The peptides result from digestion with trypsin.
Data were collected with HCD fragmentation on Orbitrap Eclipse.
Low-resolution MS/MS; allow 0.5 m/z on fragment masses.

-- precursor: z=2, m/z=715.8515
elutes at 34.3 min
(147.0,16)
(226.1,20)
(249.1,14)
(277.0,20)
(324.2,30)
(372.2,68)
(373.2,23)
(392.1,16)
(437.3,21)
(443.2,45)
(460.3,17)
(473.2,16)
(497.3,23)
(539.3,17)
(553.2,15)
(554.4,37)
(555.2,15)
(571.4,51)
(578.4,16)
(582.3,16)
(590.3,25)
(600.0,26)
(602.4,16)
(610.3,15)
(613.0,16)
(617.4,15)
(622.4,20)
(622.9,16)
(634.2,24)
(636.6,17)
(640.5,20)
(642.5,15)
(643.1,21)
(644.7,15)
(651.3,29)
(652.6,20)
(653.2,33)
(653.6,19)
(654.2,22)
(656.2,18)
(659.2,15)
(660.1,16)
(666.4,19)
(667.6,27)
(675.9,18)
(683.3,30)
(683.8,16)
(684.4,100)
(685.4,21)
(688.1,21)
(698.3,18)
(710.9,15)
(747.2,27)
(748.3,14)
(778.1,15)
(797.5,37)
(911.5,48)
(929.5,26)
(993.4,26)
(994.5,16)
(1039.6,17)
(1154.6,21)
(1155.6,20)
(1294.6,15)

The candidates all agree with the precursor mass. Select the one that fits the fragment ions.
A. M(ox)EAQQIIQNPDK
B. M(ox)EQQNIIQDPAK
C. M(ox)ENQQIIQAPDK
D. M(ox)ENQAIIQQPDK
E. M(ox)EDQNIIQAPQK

E. Ion types: b and y; matched: 5 for A, 4 for B, 4 for C, 5 for D and 14 for E.

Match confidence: secure, 99%
Annotated peaks:
  147.0 y1
  249.1 a2
  277.0 b2
  372.2 y3
  373.2 y3 iso1
  392.1 b3
  443.2 y4
  553.2 y5-18
  571.4 y5
  634.2 b5
  642.5 y11^2
  684.4 y6
  685.4 y6 iso1
  747.2 b6
  748.3 b6 iso1
  797.5 y7
  911.5 y8
  1039.6 y9
  1154.6 y10